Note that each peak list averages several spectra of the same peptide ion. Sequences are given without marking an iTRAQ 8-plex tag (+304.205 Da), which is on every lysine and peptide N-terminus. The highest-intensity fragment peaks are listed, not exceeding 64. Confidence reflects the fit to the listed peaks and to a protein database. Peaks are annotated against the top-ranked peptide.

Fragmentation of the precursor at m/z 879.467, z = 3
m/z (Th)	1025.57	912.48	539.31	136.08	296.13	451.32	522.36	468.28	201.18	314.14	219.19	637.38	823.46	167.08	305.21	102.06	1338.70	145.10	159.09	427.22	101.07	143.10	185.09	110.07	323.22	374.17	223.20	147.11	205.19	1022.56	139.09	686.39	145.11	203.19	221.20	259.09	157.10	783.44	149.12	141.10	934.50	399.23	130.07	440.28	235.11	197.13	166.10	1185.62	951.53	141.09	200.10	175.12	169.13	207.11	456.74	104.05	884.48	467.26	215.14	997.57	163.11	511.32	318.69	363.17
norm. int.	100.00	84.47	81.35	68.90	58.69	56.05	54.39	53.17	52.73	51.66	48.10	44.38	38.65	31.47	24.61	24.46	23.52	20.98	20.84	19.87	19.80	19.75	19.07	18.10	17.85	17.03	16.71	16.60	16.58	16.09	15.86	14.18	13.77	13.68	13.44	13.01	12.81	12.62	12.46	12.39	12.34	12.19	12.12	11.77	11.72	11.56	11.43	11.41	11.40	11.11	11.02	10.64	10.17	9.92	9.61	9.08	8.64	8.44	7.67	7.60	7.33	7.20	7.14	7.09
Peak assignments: 451.32 is y1 +K; 522.36 is y2 +A; 637.38 is y3 +D; 823.46 is y4 +W; 951.53 is y5 +Q; 1022.56 is y6 +A; 1185.62 is y7 +Y; 468.28 is b1 +Y; 539.31 is b2 +A; 783.44 is b4 +PF; 912.48 is b5 +E; 1025.57 is b6 +I; 1338.70 is b9 +PSE; 934.50 is y5-NH3; 467.26 is y5-H2O^2+; 440.28 is a1; 511.32 is a2; 884.48 is a5; 997.57 is a6; 157.10 is internal PS-CO; 167.08 is internal PS-H2O; 185.09 is internal PS; 200.10 is internal AQ; 207.11 is internal YA-CO; 235.11 is internal YA; 296.13 is internal PSE-H2O; 314.14 is internal PSE; 363.17 is internal YAQ; 374.17 is internal PFE; 427.22 is internal EIPS; 101.07 is imm(Q); 102.06 is imm(E); 136.08 is imm(Y); 159.09 is imm(W); 305.21 is whole tag
Rank 1: YAPFEIPSEIYAQWDAK (99%)
Modifications: only the fixed ones
Bonds covered: 13 of 16
From protein: Transketolase 1 (tktA, P27302)
Organism: Escherichia coli
Residues whose order the peaks leave open: P3-F4, P7-E9

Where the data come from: Taxon: Escherichia coli. Fragmentation method: HCD.